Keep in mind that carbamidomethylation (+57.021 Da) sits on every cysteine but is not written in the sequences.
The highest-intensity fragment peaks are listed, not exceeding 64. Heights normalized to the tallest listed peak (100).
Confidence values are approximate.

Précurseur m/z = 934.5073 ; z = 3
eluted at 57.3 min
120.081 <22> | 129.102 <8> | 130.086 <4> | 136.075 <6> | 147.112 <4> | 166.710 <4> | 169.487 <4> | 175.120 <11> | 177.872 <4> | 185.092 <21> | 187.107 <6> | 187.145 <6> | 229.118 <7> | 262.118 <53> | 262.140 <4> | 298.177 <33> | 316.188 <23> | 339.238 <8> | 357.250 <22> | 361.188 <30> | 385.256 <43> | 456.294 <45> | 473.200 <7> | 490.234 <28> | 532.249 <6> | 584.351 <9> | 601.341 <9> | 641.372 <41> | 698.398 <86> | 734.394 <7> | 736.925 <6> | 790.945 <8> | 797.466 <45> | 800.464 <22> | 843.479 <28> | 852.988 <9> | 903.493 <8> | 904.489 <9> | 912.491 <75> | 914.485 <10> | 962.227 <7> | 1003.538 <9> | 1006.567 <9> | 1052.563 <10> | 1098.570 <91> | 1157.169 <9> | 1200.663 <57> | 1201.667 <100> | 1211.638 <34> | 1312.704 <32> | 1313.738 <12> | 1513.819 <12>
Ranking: {"FNVEPLKAPGHVSLTLWDVGGQAPLR": "high"}
PTMs: none; Monoisotopic mass: 2800.5024 Da; Bond coverage: 15 of 25; Protein: ADP-ribosylation factor-like protein 11 (ARL11, Q969Q4); Observed mass: 2800.500 Da; Stretches of unproven order: F1-N2, P5-P9, G10-L14, P24-L25
Identified fragments: 1098.570 y10; 698.398 y7; 912.491 y9; 262.118 b2; 797.466 y8; 456.294 y4; 385.256 y3; 641.372 y6; 1211.638 y11; 1312.704 y12; 361.188 b3; 490.234 b4; 843.479 b16-H2O^2; 120.081 imm(F); 175.120 y1; 1052.563 b19^2; 584.351 y5; 903.493 y17^2; 339.238 int. PLK; 473.200 b4-NH3; 229.118 int. VE; 187.107 int. VS

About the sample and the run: organism=Homo sapiens. Fragmentation: HCD.